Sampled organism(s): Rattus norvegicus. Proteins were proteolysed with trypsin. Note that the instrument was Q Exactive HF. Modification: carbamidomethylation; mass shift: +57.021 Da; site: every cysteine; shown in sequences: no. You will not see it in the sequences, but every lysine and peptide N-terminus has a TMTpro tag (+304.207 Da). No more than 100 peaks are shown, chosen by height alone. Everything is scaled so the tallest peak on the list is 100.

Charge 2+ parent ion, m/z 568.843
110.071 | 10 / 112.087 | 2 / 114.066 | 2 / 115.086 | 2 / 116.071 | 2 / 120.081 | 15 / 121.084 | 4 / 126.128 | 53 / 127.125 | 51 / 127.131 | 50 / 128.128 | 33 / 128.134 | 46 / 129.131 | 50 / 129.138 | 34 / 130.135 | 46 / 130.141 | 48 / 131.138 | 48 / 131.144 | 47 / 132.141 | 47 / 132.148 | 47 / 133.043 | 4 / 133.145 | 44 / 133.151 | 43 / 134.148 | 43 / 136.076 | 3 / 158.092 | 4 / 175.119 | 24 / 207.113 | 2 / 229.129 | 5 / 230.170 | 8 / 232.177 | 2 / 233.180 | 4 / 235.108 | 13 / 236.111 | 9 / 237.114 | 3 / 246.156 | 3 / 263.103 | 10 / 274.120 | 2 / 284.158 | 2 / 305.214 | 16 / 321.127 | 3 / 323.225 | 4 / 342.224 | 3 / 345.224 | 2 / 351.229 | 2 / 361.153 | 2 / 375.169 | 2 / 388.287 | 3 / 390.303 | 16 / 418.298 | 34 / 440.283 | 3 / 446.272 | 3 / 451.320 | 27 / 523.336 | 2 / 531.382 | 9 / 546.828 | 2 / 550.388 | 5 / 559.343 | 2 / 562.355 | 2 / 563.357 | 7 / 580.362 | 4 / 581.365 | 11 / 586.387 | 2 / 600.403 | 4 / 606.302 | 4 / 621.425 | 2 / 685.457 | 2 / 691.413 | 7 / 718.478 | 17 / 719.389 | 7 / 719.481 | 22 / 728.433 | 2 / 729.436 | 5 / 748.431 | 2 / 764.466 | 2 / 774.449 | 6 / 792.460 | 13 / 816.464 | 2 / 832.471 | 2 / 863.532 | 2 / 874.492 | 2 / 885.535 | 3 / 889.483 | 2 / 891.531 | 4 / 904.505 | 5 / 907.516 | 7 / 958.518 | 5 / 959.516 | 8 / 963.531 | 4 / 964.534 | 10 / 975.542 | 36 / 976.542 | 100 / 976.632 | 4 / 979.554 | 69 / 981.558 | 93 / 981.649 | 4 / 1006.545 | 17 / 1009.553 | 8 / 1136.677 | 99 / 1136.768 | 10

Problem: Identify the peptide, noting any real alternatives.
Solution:
  LLCTVAR, 0.99

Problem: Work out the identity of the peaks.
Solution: immonium R-17 112.087 | tag reporter 126.128 | tag reporter 127.125 | tag reporter 127.131 | tag reporter 128.128 | tag reporter 128.134 | tag reporter 129.131 | tag reporter 129.138 | tag reporter 130.135 | tag reporter 130.141 | tag reporter 131.138 | tag reporter 131.144 | tag reporter 132.141 | tag reporter 132.148 | immonium C(cam) 133.043 | tag reporter 133.145 | tag reporter 133.151 | tag reporter 134.148 | y_1-17 158.092 | y_1 175.119 | y_2-17 229.129 | y_2 246.156 | tag ion 305.214 | y_3 345.224 | a_1 390.303 | b_1 418.298 | y_4 446.272 | b_2 531.382 | y_5 606.302 | b_3 691.413 | y_6 719.389 | a_4 764.466 | b_4-18 774.449 | b_4 792.460 | a_5 863.532 | b_5 891.531 | precursor 1136.677

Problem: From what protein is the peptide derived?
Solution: Nuclear cap-binding protein subunit 1 (Ncbp1, Q56A27), residues 71 to 77.